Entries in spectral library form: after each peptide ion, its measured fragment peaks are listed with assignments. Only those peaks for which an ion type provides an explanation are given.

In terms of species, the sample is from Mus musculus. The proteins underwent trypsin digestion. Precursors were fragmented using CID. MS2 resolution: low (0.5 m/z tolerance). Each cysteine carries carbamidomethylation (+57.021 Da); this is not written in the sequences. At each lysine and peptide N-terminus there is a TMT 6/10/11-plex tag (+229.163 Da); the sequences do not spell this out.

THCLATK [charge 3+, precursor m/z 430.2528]
- 314.72;34 = b3(2+)
- 371.21;74 = b4(2+)
- 376.20;15 = y1
- 377.10;5 = y1 M+1
- 406.68;66 = b5(2+)
- 411.08;14 = y5(2+)
- 424.21;100 = precursor-18(3+)
- 448.18;10 = b6-18(2+)
- 457.32;11 = b6(2+)
- 468.13;15 = b2
- 477.27;48 = y2
- 478.45;4 = y2 M+1
- 530.27;5 = y3-18
- 548.16;45 = y3
- 549.13;7 = y3 M+1
Match confidence: fairly confident